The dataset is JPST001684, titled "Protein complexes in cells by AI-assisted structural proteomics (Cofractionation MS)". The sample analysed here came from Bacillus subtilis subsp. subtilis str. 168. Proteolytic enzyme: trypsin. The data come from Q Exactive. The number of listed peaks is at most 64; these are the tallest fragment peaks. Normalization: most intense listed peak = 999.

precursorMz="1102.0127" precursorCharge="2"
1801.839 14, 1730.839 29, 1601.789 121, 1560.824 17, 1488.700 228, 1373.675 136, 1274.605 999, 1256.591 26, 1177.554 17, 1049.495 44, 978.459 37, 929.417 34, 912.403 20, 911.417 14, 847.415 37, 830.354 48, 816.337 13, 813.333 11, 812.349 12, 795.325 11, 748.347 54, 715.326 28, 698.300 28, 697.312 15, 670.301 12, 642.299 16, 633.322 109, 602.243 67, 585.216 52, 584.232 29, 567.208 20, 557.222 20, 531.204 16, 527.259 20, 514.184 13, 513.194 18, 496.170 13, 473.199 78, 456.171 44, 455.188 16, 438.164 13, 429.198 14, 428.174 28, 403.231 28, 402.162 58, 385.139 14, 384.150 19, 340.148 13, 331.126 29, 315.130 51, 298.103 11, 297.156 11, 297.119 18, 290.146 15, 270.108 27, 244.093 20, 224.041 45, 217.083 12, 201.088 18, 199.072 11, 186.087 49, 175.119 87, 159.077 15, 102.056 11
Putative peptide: ASENAEIDVPQAMVDTELDR
Est. probability: 0.99
Alternative assignments: none in contention
Elemental formula: C90H147N25O37S | Calculated mass: 2202.0110 Da | Cleavages seen: 16 of 19 | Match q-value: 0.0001 | Protein match: Trigger factor (tig, P80698) | Position in protein: 296-315
Assignments: 102.056 (E immonium) | 159.077 (b2) | 175.119 (y1) | 186.087 (internal-NA) | 199.072 (internal-SE-H2O) | 201.088 (internal-AE) | 217.083 (internal-SE) | 244.093 (internal-EN) | 270.108 (b3-H2O) | 290.146 (y2) | 297.119 (internal-ENA-H2O) | 297.156 (internal-PQA) | 315.130 (internal-ENA) | 331.126 (internal-SEN) | 384.150 (b4-H2O) | 385.139 (b4-NH3) | 402.162 (b4) | 403.231 (y3) | 429.198 (internal-AEID) | 455.188 (b5-H2O) | 456.171 (b5-NH3) | 473.199 (b5) | 584.232 (b6-H2O) | 585.216 (b6-NH3) | 602.243 (b6) | 633.322 (y5) | 697.312 (b7-H2O) | 698.300 (b7-NH3) | 715.326 (b7) | 748.347 (y6) | 812.349 (b8-H2O) | 813.333 (b8-NH3) | 830.354 (b8) | 847.415 (y7) | 911.417 (b9-H2O) | 912.403 (b9-NH3) | 929.417 (b9) | 978.459 (y8) | 1049.495 (y9) | 1177.554 (y10) | 1256.591 (y11-H2O) | 1274.605 (y11) | 1373.675 (y12) | 1488.700 (y13) | 1601.789 (y14) | 1730.839 (y15)